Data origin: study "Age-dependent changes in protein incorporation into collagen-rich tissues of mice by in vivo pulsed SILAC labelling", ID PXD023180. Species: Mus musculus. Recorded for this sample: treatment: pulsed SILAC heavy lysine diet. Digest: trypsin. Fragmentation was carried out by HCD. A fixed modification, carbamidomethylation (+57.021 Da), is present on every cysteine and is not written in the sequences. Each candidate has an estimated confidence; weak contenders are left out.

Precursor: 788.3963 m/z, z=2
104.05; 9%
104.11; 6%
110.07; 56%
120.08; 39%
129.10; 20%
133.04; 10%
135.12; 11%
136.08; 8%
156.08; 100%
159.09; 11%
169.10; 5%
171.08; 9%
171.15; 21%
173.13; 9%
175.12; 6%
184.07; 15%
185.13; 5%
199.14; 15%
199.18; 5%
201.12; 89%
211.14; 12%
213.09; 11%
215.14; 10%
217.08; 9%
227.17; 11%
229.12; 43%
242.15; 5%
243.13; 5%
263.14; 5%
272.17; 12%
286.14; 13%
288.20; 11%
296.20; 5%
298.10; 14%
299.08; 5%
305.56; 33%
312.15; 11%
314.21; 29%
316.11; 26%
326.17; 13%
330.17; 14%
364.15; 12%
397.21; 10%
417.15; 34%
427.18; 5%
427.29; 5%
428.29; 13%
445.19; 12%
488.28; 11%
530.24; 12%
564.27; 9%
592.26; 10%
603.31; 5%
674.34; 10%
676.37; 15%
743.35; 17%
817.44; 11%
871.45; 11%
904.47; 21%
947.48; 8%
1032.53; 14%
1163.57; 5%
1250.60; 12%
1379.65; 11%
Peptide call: DLTDFLKNVLTCH
Match confidence: 0.99
Modifications: only the fixed ones | Formula: C69H110N18O22S | Share of listed intensity explained: 59% | Bonds covered: 11 of 12 | From protein: Collagen alpha-3(VI) chain (Col6a3, E9PWQ3) | Location: 2570-2582 | Organism: Mus musculus | Measured neutral mass: 1574.778 Da
Annotated peaks: 110.07 is imm(H), 120.08 is imm(F), 133.04 is imm(C(cam)), 156.08 is y1, 201.12 is a2, 215.14 is LT internal, 217.08 is TD internal, 229.12 is b2, 296.20 is VLT-H2O internal, 298.10 is y2-H2O, 312.15 is b3-H2O, 314.21 is VLT internal, 316.11 is y2, 330.17 is b3, 364.15 is TDF internal, 417.15 is y3, 427.18 is b4-H2O, 445.19 is b4, 530.24 is y4, 564.27 is a5, 592.26 is b5, 674.34 is y11++, 743.35 is y6, 871.45 is y7, 947.48 is b8